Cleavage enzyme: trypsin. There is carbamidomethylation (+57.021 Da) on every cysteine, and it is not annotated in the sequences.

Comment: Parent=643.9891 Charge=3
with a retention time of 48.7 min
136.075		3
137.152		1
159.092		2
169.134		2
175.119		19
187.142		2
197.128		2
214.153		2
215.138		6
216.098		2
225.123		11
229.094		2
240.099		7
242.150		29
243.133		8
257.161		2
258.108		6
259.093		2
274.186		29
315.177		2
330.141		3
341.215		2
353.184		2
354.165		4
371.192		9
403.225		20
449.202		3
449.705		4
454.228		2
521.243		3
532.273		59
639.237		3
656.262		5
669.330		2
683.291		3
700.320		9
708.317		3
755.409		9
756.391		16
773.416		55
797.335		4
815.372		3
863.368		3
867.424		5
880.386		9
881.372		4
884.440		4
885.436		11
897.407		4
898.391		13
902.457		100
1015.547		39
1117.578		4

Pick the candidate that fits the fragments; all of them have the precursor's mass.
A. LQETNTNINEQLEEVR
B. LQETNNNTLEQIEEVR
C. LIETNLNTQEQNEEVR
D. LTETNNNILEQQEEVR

(B)

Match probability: 0.99
Fragment matches:
y_1	175.119
y_2	274.186
y_3	403.225
y_4	532.273
y_6	773.416
y_7	902.457
y_8	1015.547
b_2	242.150
b_3	371.192
b_6	700.320
y_2-NH3	257.161
y_6-H2O	755.409
y_6-NH3	756.391
y_7-H2O	884.440
y_7-NH3	885.436
b_2-NH3	225.123
b_3-H2O	353.184
b_3-NH3	354.165
b_4-H2O	454.228
b_6-NH3	683.291
b_7-NH3	797.335
b_8-H2O	897.407
b_8-NH3	898.391
a_2	214.153
int(TL-H2O)	197.128
int(TL)	215.138
int(TN)	216.098
int(NN)	229.094
int(QE-H2O)	240.099
int(LE)	243.133
int(QE)	258.108
int(EE)	259.093
int(TNN)	330.141